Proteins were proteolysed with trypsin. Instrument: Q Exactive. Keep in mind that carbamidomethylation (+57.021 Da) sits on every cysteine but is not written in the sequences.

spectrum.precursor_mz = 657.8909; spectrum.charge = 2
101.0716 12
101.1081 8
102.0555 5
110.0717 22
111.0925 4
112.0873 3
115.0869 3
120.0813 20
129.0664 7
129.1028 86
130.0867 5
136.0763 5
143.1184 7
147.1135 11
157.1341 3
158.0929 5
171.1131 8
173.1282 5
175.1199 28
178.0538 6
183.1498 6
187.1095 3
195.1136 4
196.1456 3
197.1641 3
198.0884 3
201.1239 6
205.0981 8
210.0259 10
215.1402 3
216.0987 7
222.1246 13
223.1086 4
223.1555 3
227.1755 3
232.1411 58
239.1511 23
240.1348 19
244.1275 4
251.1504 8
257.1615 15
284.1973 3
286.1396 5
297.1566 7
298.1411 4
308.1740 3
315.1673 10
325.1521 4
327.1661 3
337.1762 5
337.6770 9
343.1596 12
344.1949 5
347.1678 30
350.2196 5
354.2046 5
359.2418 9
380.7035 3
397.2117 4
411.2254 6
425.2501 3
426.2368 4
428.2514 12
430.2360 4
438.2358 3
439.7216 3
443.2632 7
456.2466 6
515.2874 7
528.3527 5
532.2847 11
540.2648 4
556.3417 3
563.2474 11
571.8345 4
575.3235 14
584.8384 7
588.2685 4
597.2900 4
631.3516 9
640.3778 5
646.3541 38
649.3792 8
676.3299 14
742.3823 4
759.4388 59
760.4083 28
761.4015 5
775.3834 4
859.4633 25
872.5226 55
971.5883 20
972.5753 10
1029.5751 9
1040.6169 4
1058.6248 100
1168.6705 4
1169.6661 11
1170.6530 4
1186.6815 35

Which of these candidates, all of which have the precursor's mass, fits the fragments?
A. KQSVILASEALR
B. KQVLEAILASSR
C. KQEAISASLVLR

Choose A, KQSVILASEALR.

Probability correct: 0.99
Fragment assignments: 101.0716 -> imm. Q, 101.1081 -> a(1), 102.0555 -> imm. E, 112.0873 -> imm. R-NH3, 158.0929 -> y(1)-NH3, 175.1199 -> y(1), 187.1095 -> SV internal, 198.0884 -> QS-H2O internal, 216.0987 -> QS internal, 227.1755 -> IL internal, 239.1511 -> b(2)-H2O, 240.1348 -> b(2)-NH3, 257.1615 -> b(2), 315.1673 -> y(6)-NH3++, 327.1661 -> b(3)-NH3, 344.1949 -> b(3), 359.2418 -> y(3), 425.2501 -> b(4)-H2O, 426.2368 -> b(4)-NH3, 428.2514 -> y(8)-NH3++, 443.2632 -> b(4), 528.3527 -> a(5), 556.3417 -> b(5), 584.8384 -> y(11)-H2O++, 646.3541 -> y(6), 649.3792 -> precursor-NH3++, 759.4388 -> y(7), 872.5226 -> y(8), 971.5883 -> y(9), 1040.6169 -> y(10)-H2O, 1058.6248 -> y(10), 1168.6705 -> y(11)-H2O, 1169.6661 -> y(11)-NH3, 1186.6815 -> y(11)